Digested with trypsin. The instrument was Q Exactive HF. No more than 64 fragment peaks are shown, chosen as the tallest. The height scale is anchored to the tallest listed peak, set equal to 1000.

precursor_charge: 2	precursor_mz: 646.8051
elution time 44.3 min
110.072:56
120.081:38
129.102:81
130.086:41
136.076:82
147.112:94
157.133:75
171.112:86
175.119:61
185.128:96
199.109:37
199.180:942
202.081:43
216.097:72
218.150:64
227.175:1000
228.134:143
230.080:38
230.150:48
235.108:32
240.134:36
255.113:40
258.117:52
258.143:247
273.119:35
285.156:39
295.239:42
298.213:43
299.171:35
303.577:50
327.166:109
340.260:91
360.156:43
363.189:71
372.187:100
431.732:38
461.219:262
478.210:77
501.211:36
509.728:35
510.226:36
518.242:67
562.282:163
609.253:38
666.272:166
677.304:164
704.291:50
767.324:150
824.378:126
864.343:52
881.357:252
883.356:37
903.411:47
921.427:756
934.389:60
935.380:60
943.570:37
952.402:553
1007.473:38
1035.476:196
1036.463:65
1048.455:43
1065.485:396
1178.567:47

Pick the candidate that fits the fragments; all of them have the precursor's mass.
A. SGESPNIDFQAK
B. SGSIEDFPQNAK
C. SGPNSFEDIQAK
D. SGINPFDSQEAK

Answer D: SGINPFDSQEAK.

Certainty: secure, 99%
Peak labels: 120.081: F immonium, 129.102: y1-H2O, 130.086: y1-NH3, 147.112: y1, 218.150: y2, 230.150: a3, 240.134: b3-H2O, 258.143: b3, 285.156: internal GIN, 360.156: internal PFD, 372.187: b4, 461.219: y8^2, 509.728: y9-NH3^2, 510.226: y9-NH3^2+i, 518.242: y9^2, 562.282: y5, 677.304: y6, 704.291: internal PFDSQE, 824.378: y7, 903.411: y8-H2O, 921.427: y8, 1035.476: y9